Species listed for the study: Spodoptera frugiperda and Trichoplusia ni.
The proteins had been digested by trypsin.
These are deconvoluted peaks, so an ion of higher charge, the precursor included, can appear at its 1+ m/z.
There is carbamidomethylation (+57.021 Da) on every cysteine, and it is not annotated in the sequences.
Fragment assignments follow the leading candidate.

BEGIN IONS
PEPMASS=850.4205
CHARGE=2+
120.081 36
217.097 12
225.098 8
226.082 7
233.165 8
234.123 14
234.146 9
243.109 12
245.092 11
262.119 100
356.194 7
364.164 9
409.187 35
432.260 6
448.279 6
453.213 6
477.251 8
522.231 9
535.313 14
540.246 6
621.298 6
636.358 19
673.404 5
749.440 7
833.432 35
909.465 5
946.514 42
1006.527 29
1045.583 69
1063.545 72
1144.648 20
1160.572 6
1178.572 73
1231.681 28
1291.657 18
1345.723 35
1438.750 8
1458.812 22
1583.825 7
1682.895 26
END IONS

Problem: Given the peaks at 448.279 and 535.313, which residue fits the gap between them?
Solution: The distance between the peaks is 87.034, which fits the residue mass of serine (S), 87.032.

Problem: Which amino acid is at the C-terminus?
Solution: Residue: lysine (K).

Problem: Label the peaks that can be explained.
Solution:
m/z 120.081: F immonium
m/z 234.123: a2
m/z 234.146: y2
m/z 245.092: b2-NH3
m/z 262.119: b2
m/z 409.187: b3
m/z 448.279: y4
m/z 535.313: y5
m/z 636.358: y6
m/z 749.440: y7
m/z 909.465: y8
m/z 1006.527: y9
m/z 1063.545: y10
m/z 1160.572: y11-H2O
m/z 1178.572: y11
m/z 1291.657: y12

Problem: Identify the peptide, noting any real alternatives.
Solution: FNFLDGPCLTSTLSK (confident)

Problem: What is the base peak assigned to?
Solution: m/z 262.119 is labelled b2, which refers to the first 2 residues (FN), charge 1+.